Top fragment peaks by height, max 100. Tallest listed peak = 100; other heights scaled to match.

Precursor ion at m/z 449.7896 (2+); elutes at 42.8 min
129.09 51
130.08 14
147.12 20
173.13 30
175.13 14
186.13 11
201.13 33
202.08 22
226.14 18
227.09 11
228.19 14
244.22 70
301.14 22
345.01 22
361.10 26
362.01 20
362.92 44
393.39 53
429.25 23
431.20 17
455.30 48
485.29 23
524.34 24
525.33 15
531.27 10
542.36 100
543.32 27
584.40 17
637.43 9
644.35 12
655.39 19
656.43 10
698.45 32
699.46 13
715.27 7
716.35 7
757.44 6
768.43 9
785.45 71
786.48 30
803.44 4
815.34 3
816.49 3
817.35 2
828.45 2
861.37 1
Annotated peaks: y1 147.12; y2 244.22; y5 543.32; y6 656.43; b4 455.30; b4++ 228.19; b5 542.36; b6 655.39; y1-H2O 129.09; b5-H2O 524.34; b6-H2O 637.43; b2-NH3 or y2-H2O 226.14
Interpretation: NKLVSLPK - 99%
Mods: none
Theoretical neutral mass: 897.5648 Da
Mass error: -0.1 ppm
Share of listed intensity explained: 39%
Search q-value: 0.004
Source protein: Leucine-rich repeat-containing protein 1 (LRRC1, Q9BTT6)
Neutral mass: 897.565 Da
Order not shown by the fragments: N1-K2

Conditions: Species of origin: Homo sapiens. The study asks which proteins associate with the CTP synthetase CTPS1. GFP-tagged CTPS1 or GFP alone was stably expressed in CTPS1-knockout HEK293T cells and pulled down with anti-GFP beads for interactor identification by LC-MS/MS, with four independent samples per bait. Digestion: trypsin. Instrument: Orbitrap Fusion, HCD. Fragments were measured at unit resolution, so match them within 0.5 m/z.